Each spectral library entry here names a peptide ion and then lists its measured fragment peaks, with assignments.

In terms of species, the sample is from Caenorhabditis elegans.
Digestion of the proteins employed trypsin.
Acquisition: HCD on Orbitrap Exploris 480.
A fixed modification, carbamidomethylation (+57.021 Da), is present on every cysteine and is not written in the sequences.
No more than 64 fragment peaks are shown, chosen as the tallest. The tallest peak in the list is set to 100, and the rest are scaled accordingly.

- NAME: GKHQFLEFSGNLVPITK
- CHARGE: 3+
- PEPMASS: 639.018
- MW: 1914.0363
MZ	INTENSITY (%)	annotation
458.296	100	y(4)
120.080	68	imm(F)
928.541	30	y(9)
557.363	23	y(5)
129.101	22	y(1)-H2O
841.506	22	y(8)
840.439	18	b(7)
147.113	17	y(1)
248.160	17	y(2)
187.143	17
480.252	15
407.220	15
740.170	11
623.306	10	b(11)++
776.891	10
125.588	10
711.397	10	b(6)
139.313	10
518.263	10	internal-QFLE
1019.577	9
183.149	9
128.882	9
Probability correct: 0.99

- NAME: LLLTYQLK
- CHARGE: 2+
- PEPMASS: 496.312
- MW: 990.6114
MZ	INTENSITY (%)	annotation
199.179	100	a(2)
765.446	90	y(6)
227.174	50	b(2)
652.363	41	y(5)
551.313	20	y(4)
878.531	18	y(7)
235.106	13
506.256	13	internal-LTYQ
292.128	12	internal-YQ
207.112	11
393.174	10	internal-TYQ
136.075	10	imm(Y)
260.196	9	y(2)
388.254	9	y(3)
559.306	8
120.080	8
129.101	7	y(1)-H2O
147.112	7	y(1)
747.429	6	y(6)-H2O
187.143	6	internal-LT-CO
605.333	6
349.150	6
371.228	5	y(3)-NH3
175.118	5
215.138	5	internal-LT
234.123	5
644.355	5
687.874	5
619.339	5
130.086	4	y(1)-NH3
370.243	4	y(3)-H2O
262.118	4
360.190	4	internal-LTY-H2O
173.128	4
278.112	3
405.215	3
488.254	3
181.097	3
430.761	3	y(7)-H2O++
159.091	3
240.133	3
860.530	3
601.343	2
242.149	2	internal-QL
395.226	2
374.222	2	y(6)-H2O++
201.123	2
328.221	2	internal-LLT
478.268	2
378.201	2	internal-LTY
377.146	2
130.066	2
170.059	2
577.355	2
383.226	2	y(6)++
591.344	2
265.115	2	internal-TY
325.184	2
550.788	2
634.353	2	y(5)-H2O
303.173	2
489.249	2
197.128	2	internal-LT-H2O
217.095	1
Probability correct: 0.99

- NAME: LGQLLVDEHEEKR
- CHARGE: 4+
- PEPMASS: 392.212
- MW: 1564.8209
MZ	INTENSITY (%)	annotation
499.259	100
521.249	69	y(8)++
565.306	62
299.170	59	b(3)
471.713	56	y(7)++
175.118	51	y(1)
451.263	46
338.179	46
136.075	43
383.712	42
120.080	42
129.101	42
284.164	42
173.127	41
548.281	37
349.681	31	y(5)++
383.217	26
414.201	26	y(6)++
561.296	24	y(4)
412.254	21	b(4)
576.273	21
726.389	20
185.164	19
159.112	19
130.086	19
292.678	18
612.343	18
502.303	18
236.135	17
371.204	17
405.198	16	y(6)-H2O++
370.222	16
471.268	15
388.227	15
698.356	15	y(5)
494.780	15
942.434	13
448.232	13
577.795	13	y(9)++
147.112	12
651.380	12
303.212	12	y(2)
213.158	12
383.271	12
649.371	12
582.273	11
827.396	11	y(6)
171.112	10	b(2)
187.108	10
201.122	10
581.270	10
197.128	10
504.308	10
226.669	9
355.183	9
234.145	9
474.299	9
253.116	9
449.689	8
584.351	8
186.087	8
530.776	8
501.304	8
266.129	8
Probability correct: 0.99

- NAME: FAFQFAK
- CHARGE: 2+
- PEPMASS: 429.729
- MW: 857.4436
MZ	INTENSITY (%)	annotation
120.080	100	imm(F)
191.117	28	a(2)
640.341	25	y(5)
711.379	18	y(6)
365.217	12	y(3)
219.111	11	b(2)
276.133	10	internal-FQ
147.112	6	y(1)
347.169	5	internal-AFQ
493.275	5	y(4)
129.101	5	y(1)-H2O
218.149	5	y(2)
423.198	5	internal-FQF
494.241	4	b(4)
476.246	3	y(4)-NH3
130.086	3	y(1)-NH3
175.118	3
165.102	2
475.263	2	y(4)-H2O
136.075	1
843.479	1
259.107	1
218.096	1
170.093	1
488.319	1
742.428	1
248.140	1	internal-FQ-CO
411.243	1
200.618	1
Probability correct: 0.99